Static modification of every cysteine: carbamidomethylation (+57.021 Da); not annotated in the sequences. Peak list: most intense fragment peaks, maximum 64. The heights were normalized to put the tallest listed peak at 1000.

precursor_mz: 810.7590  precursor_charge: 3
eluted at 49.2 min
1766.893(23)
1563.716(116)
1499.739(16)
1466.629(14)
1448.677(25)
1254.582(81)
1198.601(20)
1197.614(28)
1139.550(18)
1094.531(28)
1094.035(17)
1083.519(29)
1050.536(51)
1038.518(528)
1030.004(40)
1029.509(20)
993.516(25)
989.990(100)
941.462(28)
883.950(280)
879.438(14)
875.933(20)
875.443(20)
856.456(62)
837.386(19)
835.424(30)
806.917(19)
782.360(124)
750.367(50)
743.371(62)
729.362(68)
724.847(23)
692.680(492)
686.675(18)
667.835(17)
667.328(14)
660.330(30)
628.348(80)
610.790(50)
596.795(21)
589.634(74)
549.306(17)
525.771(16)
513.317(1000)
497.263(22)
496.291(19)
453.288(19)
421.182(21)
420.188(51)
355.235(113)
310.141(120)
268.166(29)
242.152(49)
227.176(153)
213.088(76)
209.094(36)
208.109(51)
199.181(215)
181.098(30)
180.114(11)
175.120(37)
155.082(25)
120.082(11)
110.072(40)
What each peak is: Imm-H 110.072 | Imm-F 120.082 | internal-PG 155.082 | y1 175.120 | a2 199.181 | internal-PD 213.088 | b2 227.176 | internal-LQ 242.152 | internal-PGL 268.166 | internal-PPD 310.141 | b3 355.235 | y5-NH3 496.291 | y9++ 497.263 | y5 513.317 | y10++ 525.771 | y6 628.348 | y20+++ 692.680 | y7 743.371 | y14++ 750.367 | y15++ 806.917 | y16++ 835.424 | y8 856.456 | y17-NH3++ 875.443 | y17++ 883.950 | y18++ 941.462 | y19++ 989.990 | y9 993.516 | y20-H2O++ 1029.509 | y20-NH3++ 1030.004 | y20++ 1038.518 | y10 1050.536 | y21-NH3++ 1094.035 | y21-NH3++ 13C 1094.531 | y11 1197.614 | y14 1499.739 | y17 1766.893
Peptide call: LLQPPDPGLTSNFGHLDDPGLAR
Confidence: confident, 99%
Runners-up: none
Mods: none; Elemental formula: C108H168N30O34; Precursor mass error: +8.7 ppm; Bond coverage: 16 of 22; Source protein: Transcription factor ETV7 (ETV7, Q9Y603); Protein positions: 159-181; Taxon: Homo sapiens; Precursor neutral mass: 2429.255 Da

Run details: Sample origin: Homo sapiens. Fragmentation = HCD.